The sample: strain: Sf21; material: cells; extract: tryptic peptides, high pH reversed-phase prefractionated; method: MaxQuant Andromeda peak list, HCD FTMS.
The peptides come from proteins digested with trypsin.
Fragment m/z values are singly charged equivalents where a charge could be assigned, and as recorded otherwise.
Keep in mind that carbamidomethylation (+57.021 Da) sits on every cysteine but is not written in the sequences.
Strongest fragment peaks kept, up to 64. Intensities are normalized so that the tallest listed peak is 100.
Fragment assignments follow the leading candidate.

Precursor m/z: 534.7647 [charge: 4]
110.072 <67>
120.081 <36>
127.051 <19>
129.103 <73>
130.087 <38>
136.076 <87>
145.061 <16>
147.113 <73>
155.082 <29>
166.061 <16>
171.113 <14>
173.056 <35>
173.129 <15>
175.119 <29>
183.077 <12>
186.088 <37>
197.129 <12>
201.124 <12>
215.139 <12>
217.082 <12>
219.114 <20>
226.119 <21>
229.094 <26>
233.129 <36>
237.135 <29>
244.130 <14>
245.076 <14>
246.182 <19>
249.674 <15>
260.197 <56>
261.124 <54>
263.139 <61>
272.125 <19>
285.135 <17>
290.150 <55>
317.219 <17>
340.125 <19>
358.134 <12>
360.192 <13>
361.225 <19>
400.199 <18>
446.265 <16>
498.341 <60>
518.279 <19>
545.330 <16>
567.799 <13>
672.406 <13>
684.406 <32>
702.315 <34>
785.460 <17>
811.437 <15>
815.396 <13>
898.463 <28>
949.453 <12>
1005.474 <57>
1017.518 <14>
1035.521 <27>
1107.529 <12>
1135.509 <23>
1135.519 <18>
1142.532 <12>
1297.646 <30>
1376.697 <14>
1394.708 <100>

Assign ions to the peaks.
[(147.113, "y1"), (260.197, "y2"), (446.265, "y4"), (545.330, "y5"), (811.437, "y7"), (898.463, "y8"), (1035.521, "y9"), (567.799, "y10(2+)"), (1297.646, "y11"), (1394.708, "y12"), (173.056, "b2"), (272.125, "b3"), (129.103, "y1-18"), (130.087, "y1-17"), (1017.518, "y9-18"), (1376.697, "y12-18"), (145.061, "a2"), (244.130, "a3"), (358.134, "int GDGQ"), (360.192, "int PYV"), (400.199, "int YVH"), (110.072, "H immonium"), (136.076, "Y immonium")]

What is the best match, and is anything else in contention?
{"DGVGDGQIPYVHSHEVGEIK": "99%"}

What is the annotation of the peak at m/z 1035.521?
At m/z 1035.521 the ion is y9, which denotes the last 9 residues (HSHEVGEIK), charge 1+.

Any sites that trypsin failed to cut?
The peptide contains none.